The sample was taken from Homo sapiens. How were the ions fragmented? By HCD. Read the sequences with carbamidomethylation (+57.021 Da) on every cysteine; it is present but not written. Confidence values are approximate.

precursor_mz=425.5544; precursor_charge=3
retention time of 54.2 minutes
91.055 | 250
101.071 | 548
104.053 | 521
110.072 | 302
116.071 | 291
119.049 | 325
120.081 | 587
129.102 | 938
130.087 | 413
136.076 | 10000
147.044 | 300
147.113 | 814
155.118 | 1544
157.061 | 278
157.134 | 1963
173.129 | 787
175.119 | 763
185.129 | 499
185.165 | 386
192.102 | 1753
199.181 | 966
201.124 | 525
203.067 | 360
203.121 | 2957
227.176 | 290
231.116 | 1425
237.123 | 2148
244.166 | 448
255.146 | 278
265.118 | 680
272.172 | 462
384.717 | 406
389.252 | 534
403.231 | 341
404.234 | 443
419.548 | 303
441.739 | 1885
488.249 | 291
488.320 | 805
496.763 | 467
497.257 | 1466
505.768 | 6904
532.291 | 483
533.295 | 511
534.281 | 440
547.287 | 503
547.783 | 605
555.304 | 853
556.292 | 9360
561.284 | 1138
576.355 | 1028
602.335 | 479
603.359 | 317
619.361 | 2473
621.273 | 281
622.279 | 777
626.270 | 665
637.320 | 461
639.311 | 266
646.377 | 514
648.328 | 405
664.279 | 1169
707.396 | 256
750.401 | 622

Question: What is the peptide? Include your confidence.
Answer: YTQNGRPWPR
Confidence in the match: very strong, 99%

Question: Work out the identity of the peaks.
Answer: 136.08 (imm. Y), 556.29 (y9(2+)), 505.77 (y8(2+)), 237.12 (a2), 441.74 (y7(2+)), 497.26 (y8-NH3(2+)), 555.30 (y4), 175.12 (y1), 265.12 (b2), 547.78 (y9-NH3(2+)), 101.07 (imm. Q), 547.29 (y9-H2O(2+)), 272.17 (y2), 384.72 (y6(2+)), 419.55 (parent-H2O(3+)), 255.15 (y2-NH3)

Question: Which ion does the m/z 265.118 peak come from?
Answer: mz=265.118; ion=b2; description=the first 2 residues (YT), charge 1+

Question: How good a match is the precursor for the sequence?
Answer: With a calculated m/z of 425.5511, the error comes to +7.7 ppm.

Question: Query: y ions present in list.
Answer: y1, y2, y4, y6, y7, y8 and y9.